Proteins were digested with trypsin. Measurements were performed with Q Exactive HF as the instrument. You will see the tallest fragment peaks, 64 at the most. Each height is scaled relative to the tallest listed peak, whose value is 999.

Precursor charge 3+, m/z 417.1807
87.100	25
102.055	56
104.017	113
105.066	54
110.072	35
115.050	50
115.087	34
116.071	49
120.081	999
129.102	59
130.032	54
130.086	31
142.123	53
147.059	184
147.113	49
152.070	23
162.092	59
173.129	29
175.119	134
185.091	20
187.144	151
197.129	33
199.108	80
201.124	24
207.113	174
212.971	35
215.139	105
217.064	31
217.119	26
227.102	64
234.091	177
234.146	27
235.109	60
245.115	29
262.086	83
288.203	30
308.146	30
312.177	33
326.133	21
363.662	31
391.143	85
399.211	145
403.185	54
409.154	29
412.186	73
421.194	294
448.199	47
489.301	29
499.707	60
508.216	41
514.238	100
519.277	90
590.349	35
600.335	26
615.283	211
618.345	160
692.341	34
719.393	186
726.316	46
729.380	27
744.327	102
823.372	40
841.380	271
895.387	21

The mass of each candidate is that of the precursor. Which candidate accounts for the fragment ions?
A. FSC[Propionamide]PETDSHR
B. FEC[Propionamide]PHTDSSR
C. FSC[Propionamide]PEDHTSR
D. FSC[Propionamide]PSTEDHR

Candidate A. b and y ions matched in the spectrum: 12 for A, 1 for B, 9 for C and 8 for D.

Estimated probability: 99%
What each peak is:
  120.081 imm(F)
  421.194 y7 2+
  841.380 y7
  615.283 y5
  234.091 internal-SC[Propionamide]-CO
  207.113 a2
  399.211 y3
  175.119 y1
  744.327 y6
  514.238 y4
  391.143 b3-H2O
  262.086 internal-SC[Propionamide]
  199.108 internal-PE-CO
  412.186 y7-H2O 2+
  227.102 internal-PE
  499.707 y8-NH3 2+
  235.109 b2
  102.055 imm(E)
  726.316 y6-H2O
  508.216 y8 2+
  823.372 y7-H2O
  110.072 imm(H)
  312.177 y2
  363.662 y6-H2O 2+
  308.146 y5 2+
  409.154 b3